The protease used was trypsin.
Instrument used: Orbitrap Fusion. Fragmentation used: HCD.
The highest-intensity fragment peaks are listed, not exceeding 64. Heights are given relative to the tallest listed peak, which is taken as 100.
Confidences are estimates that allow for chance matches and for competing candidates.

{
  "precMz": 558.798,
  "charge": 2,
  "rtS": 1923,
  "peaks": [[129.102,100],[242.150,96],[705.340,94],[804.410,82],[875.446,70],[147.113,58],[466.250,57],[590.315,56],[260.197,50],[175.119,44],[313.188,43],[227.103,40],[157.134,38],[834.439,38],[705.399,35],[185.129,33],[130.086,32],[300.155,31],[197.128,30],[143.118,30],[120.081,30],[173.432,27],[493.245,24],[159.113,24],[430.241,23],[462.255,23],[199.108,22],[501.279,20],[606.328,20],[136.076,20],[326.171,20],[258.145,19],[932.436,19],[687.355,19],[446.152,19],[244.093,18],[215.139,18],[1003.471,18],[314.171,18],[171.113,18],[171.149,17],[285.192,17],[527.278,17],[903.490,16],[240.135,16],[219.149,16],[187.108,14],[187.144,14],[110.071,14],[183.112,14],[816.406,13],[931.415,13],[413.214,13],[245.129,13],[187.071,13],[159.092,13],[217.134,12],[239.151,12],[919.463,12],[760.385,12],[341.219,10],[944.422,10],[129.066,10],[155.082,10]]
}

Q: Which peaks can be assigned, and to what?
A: {"147.113": "y1", "260.197": "y2", "462.255": "y4", "590.315": "y6", "705.340": "y7", "804.410": "y8", "875.446": "y9", "129.066": "b2", "242.150": "b3", "313.188": "b4", "527.278": "b6", "129.102": "y1-H2O", "130.086": "y1-NH3", "285.192": "a4", "244.093": "int. DGA", "341.219": "int. GLAV"}

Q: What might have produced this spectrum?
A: AGLAVDGASDLK [99%]

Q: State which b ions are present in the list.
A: b2, b3, b4 and b6.

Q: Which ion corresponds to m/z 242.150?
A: What appears at m/z 242.150 is b3, namely the first 3 residues (AGL), charge 1+.

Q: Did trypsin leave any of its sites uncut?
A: Zero.

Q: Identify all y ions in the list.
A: y1, y2, y4, y6, y7, y8 and y9.